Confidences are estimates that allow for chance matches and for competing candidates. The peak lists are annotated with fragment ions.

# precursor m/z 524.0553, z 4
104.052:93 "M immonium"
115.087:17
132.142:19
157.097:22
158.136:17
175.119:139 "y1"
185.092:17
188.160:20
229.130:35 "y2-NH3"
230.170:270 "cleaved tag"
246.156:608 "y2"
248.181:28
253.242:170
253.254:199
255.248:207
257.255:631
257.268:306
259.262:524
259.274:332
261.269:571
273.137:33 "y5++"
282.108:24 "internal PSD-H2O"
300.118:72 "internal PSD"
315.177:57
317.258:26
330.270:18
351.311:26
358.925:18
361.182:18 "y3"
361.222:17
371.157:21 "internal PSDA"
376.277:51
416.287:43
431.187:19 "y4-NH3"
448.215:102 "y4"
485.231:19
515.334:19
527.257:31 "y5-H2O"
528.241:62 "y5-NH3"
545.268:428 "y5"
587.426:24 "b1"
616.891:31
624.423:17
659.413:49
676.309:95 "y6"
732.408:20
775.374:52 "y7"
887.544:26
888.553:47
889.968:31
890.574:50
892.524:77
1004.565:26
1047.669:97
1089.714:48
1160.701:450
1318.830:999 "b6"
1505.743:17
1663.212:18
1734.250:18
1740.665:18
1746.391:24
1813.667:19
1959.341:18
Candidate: [TMT6plex]-K[TMT6plex]K[TMT6plex]GTTDVMPSDAR (near certain)
Modifications: a TMT 6/10/11-plex tag on the N-terminus, a TMT 6/10/11-plex tag on K1 and a TMT 6/10/11-plex tag on K2
Molecular formula: C81[13C]12H160N21[15N]3O27S
Share of listed intensity explained: 41%
Cleavages seen: 8 of 12
Protein: Sushi domain-containing protein (MGAL_10B019997, A0A8B6CKP7)
Residues: 144-156
Measured neutral mass: 2092.192 Da

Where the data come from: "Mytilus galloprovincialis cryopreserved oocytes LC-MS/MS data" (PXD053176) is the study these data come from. Derived from Mytilus galloprovincialis. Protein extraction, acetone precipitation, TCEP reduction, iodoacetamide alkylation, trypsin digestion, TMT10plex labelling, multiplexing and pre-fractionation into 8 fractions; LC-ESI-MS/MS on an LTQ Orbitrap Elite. Proteins were subjected to digestion with trypsin. Measured on LTQ Orbitrap Elite.